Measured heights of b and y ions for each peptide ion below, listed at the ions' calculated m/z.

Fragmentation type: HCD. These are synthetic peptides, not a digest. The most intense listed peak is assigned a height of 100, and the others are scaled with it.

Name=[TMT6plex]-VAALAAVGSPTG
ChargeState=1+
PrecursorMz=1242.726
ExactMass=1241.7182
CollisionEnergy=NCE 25
Product m/z | Intensity | label
----- | ----- | -----
274.140 | 5 | y3
329.239 | 6 | b1
361.172 | 1 | y4
400.276 | 7 | b2
471.313 | 15 | b3
517.262 | 2 | y6
584.397 | 31 | b4
588.299 | 2 | y7
655.434 | 48 | b5
659.336 | 2 | y8
726.471 | 73 | b6
772.420 | 1 | y9
825.540 | 100 | b7
882.561 | 35 | b8
914.494 | 1 | y11
969.593 | 85 | b9
1167.693 | 5 | b11

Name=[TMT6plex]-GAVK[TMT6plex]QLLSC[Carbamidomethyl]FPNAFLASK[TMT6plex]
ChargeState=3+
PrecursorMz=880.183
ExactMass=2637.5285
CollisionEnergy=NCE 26
Product m/z | Intensity | label
----- | ----- | -----
376.276 | 10 | y1
457.297 | 2 | b3
463.308 | 20 | y2
471.810 | 3 | b5 2+
528.352 | 14 | b6 2+
534.345 | 31 | y3
538.819 | 25 | y8 2+
584.895 | 34 | b7 2+
612.353 | 7 | y9 2+
628.411 | 14 | b8 2+
647.429 | 23 | y4
692.368 | 3 | y10 2+
708.426 | 27 | b9 2+
781.960 | 100 | b10 2+
794.497 | 22 | y5
830.486 | 2 | b11 2+
887.508 | 21 | b12 2+
923.026 | 33 | b13 2+
979.577 | 5 | y7
996.561 | 19 | b14 2+
1053.103 | 17 | b15 2+
1076.630 | 46 | y8
1088.621 | 8 | b16 2+
1132.137 | 4 | b17 2+
1141.161 | 2 | y16 2+
1383.729 | 4 | y10
1470.761 | 4 | y11
1562.913 | 4 | b10

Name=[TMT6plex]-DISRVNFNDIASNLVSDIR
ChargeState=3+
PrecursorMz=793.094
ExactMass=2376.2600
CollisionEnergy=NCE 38
Product m/z | Intensity | label
----- | ----- | -----
175.119 | 17 | y1
288.203 | 100 | y2
345.197 | 7 | b1
351.211 | 4 | b4 2+
403.230 | 1 | y3
457.766 | 2 | b6 2+
458.281 | 4 | b2
490.262 | 3 | y4
545.313 | 2 | b3
588.322 | 3 | b8 2+
589.330 | 4 | y5
645.836 | 48 | b9 2+
702.378 | 9 | b10 2+
737.896 | 8 | b11 2+
781.412 | 6 | b12 2+
816.457 | 3 | y7
838.434 | 18 | b13 2+
838.934 | 16 | y15 2+
894.976 | 7 | b14 2+
903.489 | 5 | y8
944.510 | 2 | b15 2+
974.527 | 7 | y9
1017.042 | 3 | y18 2+
1045.539 | 11 | b17 2+
1087.611 | 7 | y10
1102.081 | 1 | b18 2+
1202.638 | 1 | y11
1290.664 | 1 | b9
1316.680 | 1 | y12

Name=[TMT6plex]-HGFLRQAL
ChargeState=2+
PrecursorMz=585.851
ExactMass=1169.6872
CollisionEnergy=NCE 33
Product m/z | Intensity | label
----- | ----- | -----
132.102 | 12 | y1
203.139 | 13 | y2
367.229 | 61 | b1
420.756 | 100 | b5 2+
424.251 | 11 | b2
484.785 | 36 | b6 2+
487.299 | 14 | y4
520.304 | 51 | b7 2+
571.319 | 34 | b3
600.383 | 8 | y5
684.403 | 26 | b4
747.451 | 6 | y6
804.473 | 86 | y7
840.504 | 7 | b5

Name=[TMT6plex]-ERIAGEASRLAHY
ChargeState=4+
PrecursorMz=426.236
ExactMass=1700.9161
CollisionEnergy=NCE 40
Product m/z | Intensity | label
----- | ----- | -----
182.081 | 32 | y1
258.161 | 21 | b2 2+
314.703 | 2 | b3 2+
319.140 | 11 | y2
350.221 | 3 | b4 2+
359.213 | 10 | b1
378.732 | 9 | b5 2+
390.177 | 3 | y3
400.561 | 100 | b9 3+
438.256 | 25 | b10 3+
443.253 | 28 | b6 2+
461.935 | 11 | b11 3+
478.772 | 13 | b7 2+
502.251 | 2 | y9 2+
503.261 | 2 | y4
507.621 | 2 | b12 3+
515.314 | 2 | b2
522.288 | 21 | b8 2+
537.770 | 1 | y10 2+
600.338 | 9 | b9 2+
656.880 | 3 | b10 2+
692.399 | 2 | b11 2+
746.394 | 1 | y6
817.432 | 1 | y7
885.499 | 2 | b6
1043.568 | 1 | b8

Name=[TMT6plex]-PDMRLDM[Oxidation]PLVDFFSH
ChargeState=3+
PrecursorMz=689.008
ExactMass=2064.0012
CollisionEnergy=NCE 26
Product m/z | Intensity | label
----- | ----- | -----
156.077 | 100 | y1
243.109 | 50 | y2
442.250 | 33 | b2
479.255 | 50 | b6 2+
537.246 | 17 | y4
764.889 | 67 | b11 2+
812.387 | 33 | y13 2+
838.423 | 33 | b12 2+
911.957 | 50 | b13 2+
955.473 | 83 | b14 2+

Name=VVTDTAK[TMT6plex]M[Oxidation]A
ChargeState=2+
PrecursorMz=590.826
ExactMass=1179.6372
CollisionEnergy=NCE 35
Product m/z | Intensity | label
----- | ----- | -----
199.144 | 100 | b2
237.090 | 34 | y2
300.192 | 10 | b3
383.720 | 14 | y5 2+
415.219 | 6 | b4
516.266 | 4 | b5
594.348 | 57 | y3
665.385 | 38 | y4
766.433 | 39 | y5
881.460 | 30 | y6
944.561 | 5 | b7
982.508 | 59 | y7

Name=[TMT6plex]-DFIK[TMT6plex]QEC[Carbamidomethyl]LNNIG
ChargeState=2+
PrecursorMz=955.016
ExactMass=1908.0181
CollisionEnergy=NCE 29
Product m/z | Intensity | label
----- | ----- | -----
189.123 | 1 | y2
345.197 | 20 | b1
492.266 | 9 | b2
605.350 | 9 | b3
610.358 | 13 | b6 2+
690.373 | 27 | b7 2+
746.915 | 19 | b8 2+
803.937 | 41 | b9 2+
860.958 | 100 | b10 2+
917.500 | 38 | b11 2+
962.608 | 6 | b4
1090.666 | 3 | b5
1219.709 | 4 | b6
1304.683 | 3 | y9
1379.739 | 3 | b7
1417.767 | 1 | y10
1492.823 | 2 | b8
1564.835 | 3 | y11
1606.866 | 1 | b9

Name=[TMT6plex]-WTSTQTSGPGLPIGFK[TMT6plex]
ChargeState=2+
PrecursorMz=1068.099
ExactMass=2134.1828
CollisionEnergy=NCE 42
Product m/z | Intensity | label
----- | ----- | -----
376.276 | 89 | y1
416.250 | 93 | b1
517.297 | 49 | b2
523.344 | 32 | y2
580.366 | 98 | y3
604.329 | 40 | b3
693.450 | 12 | y4
705.377 | 31 | b4
790.502 | 100 | y5
833.435 | 34 | b5
903.586 | 5 | y6
934.483 | 18 | b6
960.608 | 2 | y7
1021.515 | 13 | b7
1057.661 | 7 | y8
1078.537 | 15 | b8
1114.682 | 4 | y9
1201.714 | 3 | y10
1232.611 | 14 | b10
1345.695 | 4 | b11